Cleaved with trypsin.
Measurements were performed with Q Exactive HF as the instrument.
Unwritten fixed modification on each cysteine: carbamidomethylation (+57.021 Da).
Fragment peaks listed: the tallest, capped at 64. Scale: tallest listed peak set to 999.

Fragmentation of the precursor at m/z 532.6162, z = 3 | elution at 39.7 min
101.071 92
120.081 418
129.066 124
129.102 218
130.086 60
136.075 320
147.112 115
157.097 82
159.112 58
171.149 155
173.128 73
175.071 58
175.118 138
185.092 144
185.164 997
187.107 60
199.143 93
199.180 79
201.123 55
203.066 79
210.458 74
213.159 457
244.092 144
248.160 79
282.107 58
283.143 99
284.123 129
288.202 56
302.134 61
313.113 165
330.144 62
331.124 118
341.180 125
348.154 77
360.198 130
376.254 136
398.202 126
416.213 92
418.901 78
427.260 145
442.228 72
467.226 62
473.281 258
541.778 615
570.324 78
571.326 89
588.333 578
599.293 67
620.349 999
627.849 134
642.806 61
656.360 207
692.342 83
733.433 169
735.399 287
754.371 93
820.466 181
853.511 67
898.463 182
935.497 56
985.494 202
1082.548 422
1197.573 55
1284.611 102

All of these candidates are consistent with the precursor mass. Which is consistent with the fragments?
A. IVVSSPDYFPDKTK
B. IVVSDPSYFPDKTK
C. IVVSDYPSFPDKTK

B = IVVSDPSYFPDKTK. Per candidate, the matched b and y ions number 12 for A, 15 for B and 13 for C.

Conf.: near certain
Fragment assignments: 147.112 is y1, 248.160 is y2, 376.254 is y3, 588.333 is y5, 735.399 is y6, 898.463 is y7, 985.494 is y8, 1082.548 is y9, 541.778 is y9 2+, 1197.573 is y10, 599.293 is y10 2+, 1284.611 is y11, 642.806 is y11 2+, 692.342 is y12 2+, 213.159 is b2, 129.102 is y1-H2O, 130.086 is y1-NH3, 570.324 is y5-H2O, 185.164 is a2, 157.097 is internal PS-CO, 159.112 is internal VS-CO, 171.149 is internal VV-CO, 175.071 is internal SD-CO, 185.092 is internal PS, 187.107 is internal VS, 199.143 is internal VV, 203.066 is internal SD, 284.123 is internal VSD-H2O, 302.134 is internal VSD, 330.144 is internal PSY-H2O, 341.180 is internal PDK, 348.154 is internal PSY, 442.228 is internal PDKT, 120.081 is imm(F), 136.075 is imm(Y)